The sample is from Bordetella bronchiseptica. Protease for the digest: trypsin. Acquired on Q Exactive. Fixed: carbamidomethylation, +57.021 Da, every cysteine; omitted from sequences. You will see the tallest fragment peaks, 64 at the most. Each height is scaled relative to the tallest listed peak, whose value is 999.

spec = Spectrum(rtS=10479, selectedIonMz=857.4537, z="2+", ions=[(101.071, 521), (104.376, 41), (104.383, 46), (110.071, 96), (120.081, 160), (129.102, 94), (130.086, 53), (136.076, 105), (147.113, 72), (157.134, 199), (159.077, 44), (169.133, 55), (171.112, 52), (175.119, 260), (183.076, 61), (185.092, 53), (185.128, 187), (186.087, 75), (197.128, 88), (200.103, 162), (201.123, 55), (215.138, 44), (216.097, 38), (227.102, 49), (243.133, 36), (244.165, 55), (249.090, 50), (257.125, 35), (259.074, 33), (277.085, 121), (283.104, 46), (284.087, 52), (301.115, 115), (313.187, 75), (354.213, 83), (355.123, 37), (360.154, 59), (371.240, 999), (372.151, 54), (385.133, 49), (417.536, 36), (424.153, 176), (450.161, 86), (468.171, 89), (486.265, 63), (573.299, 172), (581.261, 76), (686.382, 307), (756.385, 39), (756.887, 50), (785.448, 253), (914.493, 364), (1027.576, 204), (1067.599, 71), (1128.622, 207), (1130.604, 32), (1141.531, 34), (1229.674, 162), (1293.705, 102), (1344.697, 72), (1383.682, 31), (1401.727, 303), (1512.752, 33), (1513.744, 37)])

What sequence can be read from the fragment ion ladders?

Taking the precursor at m/z 857.4537 with its charge of 2+, we get a neutral mass of 1712.893 Da.

y series, reading in from the C-terminus, initial value water plus a proton (19.018):
y1 175.119: +156.101 = R
y3 371.240: +196.121 = a gap, perhaps P + V
y4 486.265: +115.025 = D
y5 573.299: +87.034 = S
y6 686.382: +113.083 = L/I
y7 785.448: +99.066 = V
y8 914.493: +129.045 = E
y9 1027.576: +113.083 = L/I
y10 1128.622: +101.046 = T
y11 1229.674: +101.052 = T
y12 1344.697: +115.023 = D
y13 1401.727: +57.030 = G
From: last y ion; to: whole peptide (MH+); difference: 312.17 = a gap of unknown composition

In the b series, reading runs from the N-terminus and begins at a proton (1.007):
b2 185.128: +184.121 = a gap, perhaps A + L/I
b3 313.187: +128.059 = Q

That gives [184.121]QGDTTLEVLSD[196.121]R; these steps do not settle the rest. Each L may be isoleucine.

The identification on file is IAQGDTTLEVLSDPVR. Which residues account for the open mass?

- IA: calculated 184.121, observed 184.121
- PV: calculated 196.121, observed 196.121
The peptide's calculated mass is 1712.894 Da.

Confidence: 99%
Peak labels: imm Q at 101.071, a2 at 157.134, internal PV-CO at 169.133, y1 at 175.119, b2 at 185.128, internal QG at 186.087, internal PV at 197.128, internal AQ at 200.103, internal LS at 201.123, internal TL at 215.138, internal LE at 243.133, internal AQG at 257.125, internal QGD at 301.115, b3 at 313.187, y3-NH3 at 354.213, y3 at 371.240, internal AQGD at 372.151, y4 at 486.265, y5 at 573.299, y6 at 686.382, y14-H2O++ at 756.385, y14-NH3++ at 756.887, y7 at 785.448, y8 at 914.493, y9 at 1027.576, y10 at 1128.622, y11 at 1229.674, y12 at 1344.697, y13 at 1401.727, y14-NH3 at 1512.752, y14-NH3 iso1 at 1513.744